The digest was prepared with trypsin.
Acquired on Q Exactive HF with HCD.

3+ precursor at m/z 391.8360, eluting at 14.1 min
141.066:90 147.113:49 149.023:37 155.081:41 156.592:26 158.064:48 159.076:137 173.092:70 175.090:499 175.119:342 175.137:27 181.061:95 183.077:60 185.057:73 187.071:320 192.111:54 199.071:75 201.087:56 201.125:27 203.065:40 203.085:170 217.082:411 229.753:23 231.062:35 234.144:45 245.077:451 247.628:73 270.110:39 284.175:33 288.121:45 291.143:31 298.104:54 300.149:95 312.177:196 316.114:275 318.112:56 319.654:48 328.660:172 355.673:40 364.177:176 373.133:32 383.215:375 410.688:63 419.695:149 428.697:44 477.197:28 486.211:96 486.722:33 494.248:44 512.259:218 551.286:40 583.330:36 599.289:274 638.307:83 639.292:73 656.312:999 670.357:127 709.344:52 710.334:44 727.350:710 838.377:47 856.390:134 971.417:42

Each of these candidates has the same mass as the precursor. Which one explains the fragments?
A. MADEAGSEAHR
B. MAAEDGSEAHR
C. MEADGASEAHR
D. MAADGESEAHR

A fits best. Counting the matched b and y ions gives 18 for A, 13 for B, 10 for C and 11 for D.

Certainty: very high
Peak identities: {"156.592": "y2++", "159.076": "int. AD-CO", "173.092": "int. EA-CO", "175.090": "a2", "175.119": "y1", "183.077": "int. EA-H2O", "187.071": "int. AD", "192.111": "y3++", "199.071": "int. SE-H2O", "201.087": "int. EA", "203.085": "b2", "217.082": "int. SE", "245.077": "int. DE", "247.628": "y4-H2O++", "270.110": "int. SEA-H2O", "288.121": "int. SEA", "291.143": "y5-H2O++", "298.104": "int. ADE-H2O", "300.149": "y5++", "312.177": "y2", "316.114": "int. ADE", "318.112": "b3", "319.654": "y6-H2O++", "328.660": "y6++", "364.177": "y7++", "373.133": "int. DEAG", "383.215": "y3", "419.695": "y8-H2O++", "428.697": "y8++", "486.211": "y9++", "494.248": "y4-H2O", "512.259": "y4", "599.289": "y5", "638.307": "y6-H2O", "656.312": "y6", "709.344": "y7-H2O", "727.350": "y7", "838.377": "y8-H2O", "856.390": "y8", "971.417": "y9"}